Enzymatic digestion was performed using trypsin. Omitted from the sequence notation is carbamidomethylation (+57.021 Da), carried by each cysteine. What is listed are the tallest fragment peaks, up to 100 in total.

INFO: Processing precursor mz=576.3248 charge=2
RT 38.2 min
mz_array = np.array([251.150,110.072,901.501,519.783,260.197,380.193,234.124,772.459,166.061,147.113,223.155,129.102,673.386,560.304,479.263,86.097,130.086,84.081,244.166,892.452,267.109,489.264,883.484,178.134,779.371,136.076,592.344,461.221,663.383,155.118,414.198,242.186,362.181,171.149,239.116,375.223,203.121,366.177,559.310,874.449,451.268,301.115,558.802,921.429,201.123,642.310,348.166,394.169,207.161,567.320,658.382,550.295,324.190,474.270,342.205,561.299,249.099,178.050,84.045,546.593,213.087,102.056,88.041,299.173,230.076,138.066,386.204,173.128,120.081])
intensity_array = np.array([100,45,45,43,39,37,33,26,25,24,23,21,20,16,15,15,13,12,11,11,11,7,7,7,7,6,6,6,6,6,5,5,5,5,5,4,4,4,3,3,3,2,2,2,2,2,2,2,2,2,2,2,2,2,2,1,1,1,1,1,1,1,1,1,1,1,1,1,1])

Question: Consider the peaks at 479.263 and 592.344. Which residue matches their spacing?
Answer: The match is leucine or isoleucine (L/I): gap 113.081, residue mass 113.084.

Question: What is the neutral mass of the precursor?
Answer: It comes to 1150.635 Da, via (m/z − 1.00728) × 2.

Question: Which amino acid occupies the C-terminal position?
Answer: The residue is lysine (K).

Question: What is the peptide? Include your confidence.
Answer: LHEVLANDLK
Estimated probability: 0.99

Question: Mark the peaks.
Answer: immonium E-18 84.045 | immonium K-17 84.081 | immonium L/I 86.097 | immonium D 88.041 | immonium E 102.056 | immonium H 110.072 | y1-18 129.102 | y1-17 130.086 | y1 147.113 | a2 223.155 | internal ND 230.076 | internal HE-28 239.116 | y2-18 242.186 | internal HE-18 249.099 | b2 251.150 | y2 260.197 | internal HE 267.109 | internal LAN 299.173 | internal AND 301.115 | internal EVL-18 324.190 | internal EVL 342.205 | internal HEV-18 348.166 | b3-18 362.181 | internal HEV 366.177 | y3 375.223 | b3 380.193 | internal LAND 414.198 | a4 451.268 | b4 479.263 | y4 489.264 | y9(2+) 519.783 | y5 560.304 | prec-18(2+) 567.320 | b5 592.344 | b6 663.383 | y6 673.386 | y7 772.459 | b8-18 874.449 | y8-18 883.484 | b8 892.452 | y8 901.501

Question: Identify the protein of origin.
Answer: Tol-Pal system protein TolB (tolB, O25751, Helicobacter pylori), residues 49 to 58.

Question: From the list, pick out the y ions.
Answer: y1, y2, y3, y4, y5, y6, y7, y8 and y9.

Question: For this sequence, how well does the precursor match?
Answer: We calculate m/z 576.3246, so the error is +0.4 ppm.

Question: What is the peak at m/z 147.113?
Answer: The m/z 147.113 peak is y1, meaning the last residue (K), charge 1+.